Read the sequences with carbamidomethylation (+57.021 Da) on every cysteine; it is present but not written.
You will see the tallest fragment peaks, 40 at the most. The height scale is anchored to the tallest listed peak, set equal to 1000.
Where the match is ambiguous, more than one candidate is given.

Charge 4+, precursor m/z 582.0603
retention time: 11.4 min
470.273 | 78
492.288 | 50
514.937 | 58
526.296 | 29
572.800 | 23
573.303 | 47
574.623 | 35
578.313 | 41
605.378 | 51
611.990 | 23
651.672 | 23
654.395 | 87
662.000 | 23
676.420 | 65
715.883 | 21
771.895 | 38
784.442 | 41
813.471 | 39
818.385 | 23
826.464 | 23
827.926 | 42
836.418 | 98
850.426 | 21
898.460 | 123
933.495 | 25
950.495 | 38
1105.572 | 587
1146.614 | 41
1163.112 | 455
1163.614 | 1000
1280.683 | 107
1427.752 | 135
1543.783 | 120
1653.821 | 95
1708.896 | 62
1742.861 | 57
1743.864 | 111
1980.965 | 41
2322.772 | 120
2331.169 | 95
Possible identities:
1. RIEALAEDFSDKHHALFLGR (99%)
Modifications: none
Calculated mass: 2324.2026 Da
Error: +4.1 ppm
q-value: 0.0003
From protein: Glutamine--fructose-6-phosphate aminotransferase [isomerizing] (glmS, Q8XEG2)
Stretches of unproven order: R1-A4, S10-H13, L18-R20
Peaks accounted for: b4 470.273, y4 492.288, y13^3+ 514.937, y5 605.378, b16^3+ 611.990, b6 654.395, y6 676.420, y13^2+ 771.895, y7 813.471, y14^2+ 836.418, b8 898.460, y8-NH3 933.495, parent^2+ 1163.112, parent^2+ M+1 1163.614, y11 1280.683, y12 1427.752, y14-H2O 1653.821, y15 1742.861, y15 M+1 1743.864, b17 1980.965

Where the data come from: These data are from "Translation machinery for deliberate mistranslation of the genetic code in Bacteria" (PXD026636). The material is from Escherichia coli. Experimental condition: material: affinity-purified GFP-mCherry reporter protein; extract: trypsin and chymotrypsin digest. The peptides result from digestion with trypsin. Spectra from timsTOF Pro.